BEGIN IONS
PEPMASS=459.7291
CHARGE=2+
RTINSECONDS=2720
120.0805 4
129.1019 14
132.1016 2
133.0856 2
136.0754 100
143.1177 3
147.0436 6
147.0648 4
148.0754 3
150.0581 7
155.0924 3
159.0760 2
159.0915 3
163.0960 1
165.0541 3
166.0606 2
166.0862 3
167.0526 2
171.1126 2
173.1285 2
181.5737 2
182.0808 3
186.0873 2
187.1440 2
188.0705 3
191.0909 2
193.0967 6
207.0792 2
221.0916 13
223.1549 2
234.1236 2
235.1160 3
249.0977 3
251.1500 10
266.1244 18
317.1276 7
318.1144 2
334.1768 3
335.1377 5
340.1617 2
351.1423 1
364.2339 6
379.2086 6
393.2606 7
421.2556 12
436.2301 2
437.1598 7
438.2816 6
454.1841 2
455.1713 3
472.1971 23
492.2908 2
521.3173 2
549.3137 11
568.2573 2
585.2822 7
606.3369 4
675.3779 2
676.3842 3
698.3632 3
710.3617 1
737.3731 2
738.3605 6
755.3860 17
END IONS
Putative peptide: YGLIHQGM
Match confidence: 0.99
Next best: none
Modifications: none
Molecular formula: C41H63N11O11S
Monoisotopic mass: 917.4429 Da
Precursor mass error: +0.8 ppm
Cleavages seen: 7 of 7
Precursor neutral mass: 917.444 Da
Termini: one end was not made by the enzyme
Stretches of unproven order: none
Ion assignments: 136.0754 imm Y; 143.1177 internal GL-CO; 150.0581 y(1); 171.1126 internal GL; 186.0873 internal QG; 193.0967 a(2); 207.0792 y(2); 221.0916 b(2); 223.1549 internal IH-CO; 251.1500 internal IH; 266.1244 internal HQ; 317.1276 y(3)-H2O; 318.1144 y(3)-NH3; 334.1768 b(3); 335.1377 y(3); 364.2339 internal LIH; 379.2086 internal IHQ; 421.2556 internal GLIH; 436.2301 internal IHQG; 454.1841 y(4)-H2O; 455.1713 y(4)-NH3; 472.1971 y(4); 492.2908 internal LIHQ; 568.2573 y(5)-NH3; 585.2822 y(5); 698.3632 y(6); 738.3605 y(7)-NH3; 755.3860 y(7)

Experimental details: The sample under study is from Homo sapiens. The digest was prepared with chymotrypsin. MS/MS on Orbitrap Eclipse, fragmentation by HCD.